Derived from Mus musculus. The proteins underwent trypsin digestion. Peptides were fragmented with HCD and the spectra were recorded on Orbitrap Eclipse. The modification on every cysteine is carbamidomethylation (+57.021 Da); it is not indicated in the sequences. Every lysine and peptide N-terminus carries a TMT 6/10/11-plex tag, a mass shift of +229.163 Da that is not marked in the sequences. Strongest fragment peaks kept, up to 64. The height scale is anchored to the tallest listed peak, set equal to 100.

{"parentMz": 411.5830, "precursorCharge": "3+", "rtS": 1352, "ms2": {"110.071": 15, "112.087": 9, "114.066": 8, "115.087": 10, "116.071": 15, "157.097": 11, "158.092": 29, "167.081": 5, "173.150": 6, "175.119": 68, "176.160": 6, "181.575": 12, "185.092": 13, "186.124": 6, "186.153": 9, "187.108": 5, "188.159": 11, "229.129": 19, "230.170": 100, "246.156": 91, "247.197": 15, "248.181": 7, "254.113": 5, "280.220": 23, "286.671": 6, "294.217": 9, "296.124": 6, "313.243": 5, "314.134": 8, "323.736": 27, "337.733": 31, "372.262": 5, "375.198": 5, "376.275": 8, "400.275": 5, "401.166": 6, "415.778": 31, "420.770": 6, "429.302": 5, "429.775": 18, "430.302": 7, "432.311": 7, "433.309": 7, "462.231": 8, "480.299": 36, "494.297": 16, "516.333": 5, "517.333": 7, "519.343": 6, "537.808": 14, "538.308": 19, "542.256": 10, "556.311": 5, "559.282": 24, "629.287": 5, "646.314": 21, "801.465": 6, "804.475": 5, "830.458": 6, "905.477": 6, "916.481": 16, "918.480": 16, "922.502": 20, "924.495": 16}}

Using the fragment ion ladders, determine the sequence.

Charge 3+ and m/z 411.5830 put the neutral mass of the precursor at 1231.727 Da.

Reading from the C-terminal end, the y series starts at water plus a proton (19.018):
y1 175.119: +156.101 = R
y2 246.156: +71.037 = A
y3 375.198: +129.042 = E
y4 462.231: +87.033 = S
y5 559.282: +97.051 = P
y6 646.314: +87.032 = S
Difference between MH+ and the last y ion: 586.42 = K(+229.16) with the terminal +229.16

Match = KSPSEAR, mass (calc.) = 1231.729 Da.

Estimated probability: 0.99
Ion assignments: {"y1": 175.12, "y2": 246.16, "y3": 375.20, "y4": 462.23, "y5": 559.28, "y6": 646.31, "b1++": 294.22, "b2++": 337.73, "b4++": 429.78, "b5++": 494.30, "y1-NH3": 158.09, "y2-NH3": 229.13, "y5-NH3": 542.26, "y6-NH3": 629.29, "b4-H2O++": 420.77, "internal PSE-H2O": 296.12, "internal PSE": 314.13, "internal SPSE": 401.17, "immonium R-NH3": 112.09, "tag ion": 230.17}